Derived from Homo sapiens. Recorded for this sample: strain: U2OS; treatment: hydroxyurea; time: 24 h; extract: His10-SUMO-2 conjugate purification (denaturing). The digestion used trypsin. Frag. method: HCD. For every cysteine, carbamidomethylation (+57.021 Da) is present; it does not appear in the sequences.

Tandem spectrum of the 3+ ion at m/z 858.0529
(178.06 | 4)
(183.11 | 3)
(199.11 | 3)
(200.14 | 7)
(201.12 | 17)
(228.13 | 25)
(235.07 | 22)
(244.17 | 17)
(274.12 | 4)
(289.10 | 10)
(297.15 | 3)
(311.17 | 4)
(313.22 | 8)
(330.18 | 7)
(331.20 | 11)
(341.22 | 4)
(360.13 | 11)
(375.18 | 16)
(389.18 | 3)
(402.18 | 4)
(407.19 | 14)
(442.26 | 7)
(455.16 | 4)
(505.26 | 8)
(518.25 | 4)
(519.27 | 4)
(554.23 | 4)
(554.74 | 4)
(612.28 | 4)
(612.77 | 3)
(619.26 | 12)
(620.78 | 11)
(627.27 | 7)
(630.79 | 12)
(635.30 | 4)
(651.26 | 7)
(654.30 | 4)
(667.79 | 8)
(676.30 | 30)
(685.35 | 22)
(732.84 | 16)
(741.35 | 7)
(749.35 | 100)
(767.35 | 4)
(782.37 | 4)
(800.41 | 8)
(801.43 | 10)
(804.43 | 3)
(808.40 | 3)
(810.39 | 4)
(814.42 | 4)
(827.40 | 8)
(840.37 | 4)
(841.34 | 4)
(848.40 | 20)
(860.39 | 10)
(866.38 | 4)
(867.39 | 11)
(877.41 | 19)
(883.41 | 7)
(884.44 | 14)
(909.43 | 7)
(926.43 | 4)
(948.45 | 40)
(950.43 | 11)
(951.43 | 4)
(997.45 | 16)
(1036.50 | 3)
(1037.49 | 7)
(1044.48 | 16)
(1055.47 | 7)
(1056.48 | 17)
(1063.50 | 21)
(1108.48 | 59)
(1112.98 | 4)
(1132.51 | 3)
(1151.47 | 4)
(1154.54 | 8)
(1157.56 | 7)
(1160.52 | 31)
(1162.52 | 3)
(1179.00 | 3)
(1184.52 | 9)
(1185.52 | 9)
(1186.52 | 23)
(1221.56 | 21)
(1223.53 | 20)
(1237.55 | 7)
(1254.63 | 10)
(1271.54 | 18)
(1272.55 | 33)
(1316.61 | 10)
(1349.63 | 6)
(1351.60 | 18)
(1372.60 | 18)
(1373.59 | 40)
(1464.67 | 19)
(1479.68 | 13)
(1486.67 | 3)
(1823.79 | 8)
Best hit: VTFNGRDCLCQLCAQPM[+15.9949]SSSPK (99%)
Modifications: oxidation on M17; Monoisotopic mass: 2571.1338 Da; Precursor error: +1.2 ppm; Bonds covered: 12 of 21; Source protein: Actin-binding LIM protein 1 (ABLIM1, O14639); Species: Homo sapiens
Fragment ions: 183.11 b2-H2O, 201.12 b2, 235.07 M[+15.9949]S internal, 244.17 y2, 274.12 CL internal, 289.10 CQ internal, 297.15 AQP internal, 330.18 b3-H2O, 331.20 y3, 360.13 CAQ internal, 375.18 y7 2+, 402.18 LCQ internal, 505.26 y5, 554.74 y10 2+, 612.28 b10 2+, 667.79 b11-NH3 2+, 676.30 b11 2+, 685.35 y7-CH4SO, 732.84 b12 2+, 749.35 y7, 860.39 y8-NH3, 877.41 y8, 948.45 y9, 1044.48 y10-CH4SO, 1063.50 b9, 1108.48 y10, 1112.98 y19 2+, 1157.56 y11-CH4SO, 1186.52 y20 2+, 1221.56 y11, 1223.53 b10, 1349.63 y12, 1351.60 b11, 1464.67 b12, 1823.79 b15